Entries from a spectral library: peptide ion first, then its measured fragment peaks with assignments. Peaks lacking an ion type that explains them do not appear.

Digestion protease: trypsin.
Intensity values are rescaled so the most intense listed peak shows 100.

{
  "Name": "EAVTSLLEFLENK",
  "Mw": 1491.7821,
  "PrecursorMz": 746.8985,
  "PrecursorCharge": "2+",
  "data": {"120.081": [100, "immonium F"],"129.101": [70, "y1-H2O"],"147.113": [70, "y1"],"390.203": [35, "y3"],"779.393": [52, "y6"],"892.479": [61, "y7"],"1092.589": [49, "y9"],"1193.645": [71, "y10"]}
}
Probability correct: 0.99

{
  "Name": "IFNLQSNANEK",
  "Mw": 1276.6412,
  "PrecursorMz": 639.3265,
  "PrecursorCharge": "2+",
  "data": {"120.081": [43, "immonium F"],"129.101": [100, "y1-H2O"],"233.165": [39, "a2"],"261.157": [22, "b2"],"375.202": [25, "b3"],"662.311": [41, "y6"],"773.343": [22, "y7-NH3"],"790.368": [31, "y7"],"903.452": [26, "y8"],"1000.477": [13, "y9-NH3"],"1017.498": [41, "y9"],"1164.565": [12, "y10"]}
}
Probability correct: 0.99

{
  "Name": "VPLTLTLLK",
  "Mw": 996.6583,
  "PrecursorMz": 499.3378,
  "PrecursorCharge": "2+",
  "data": {"129.102": [21, "y1-H2O"],"147.112": [19, "y1"],"169.133": [14, "a2"],"197.129": [13, "b2"],"260.197": [9, "y2"],"524.340": [7, "b5"],"587.410": [11, "y5"],"688.460": [83, "y6"],"801.545": [59, "y7"],"880.590": [25, "y8-H2O"],"898.599": [100, "y8"]}
}
Probability correct: 0.99

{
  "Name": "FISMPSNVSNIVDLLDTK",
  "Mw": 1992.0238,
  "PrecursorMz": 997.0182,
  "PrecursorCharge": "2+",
  "data": {"120.081": [25, "immonium F"],"233.163": [44, "a2"],"248.160": [15, "y2"],"261.158": [32, "b2"],"330.182": [47, "b3-H2O"],"348.192": [56, "b3"],"363.188": [13, "y3"],"398.204": [11, "int. PSNV"],"476.274": [9, "y4"],"589.359": [13, "y5"],"704.379": [22, "y6"],"803.451": [23, "y7"],"916.537": [9, "y8"],"1030.578": [12, "y9"],"1117.616": [52, "y10"],"1216.675": [13, "y11"],"1330.723": [10, "y12"],"1417.758": [14, "y13"],"1496.783": [8, "y14-H2O"],"1514.807": [100, "y14"]}
}
Probability correct: 0.99

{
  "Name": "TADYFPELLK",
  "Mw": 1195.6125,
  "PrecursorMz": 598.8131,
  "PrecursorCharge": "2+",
  "data": {"102.055": [19, "immonium E"],"120.080": [100, "immonium F"],"129.102": [82, "y1-H2O"],"136.075": [42, "immonium Y"],"147.113": [25, "y1"],"260.197": [15, "y2"],"288.120": [32, "b3"],"340.187": [23, "int. PEL"],"746.449": [33, "y6"],"909.504": [21, "y7"],"1024.536": [50, "y8"]}
}
Probability correct: 0.99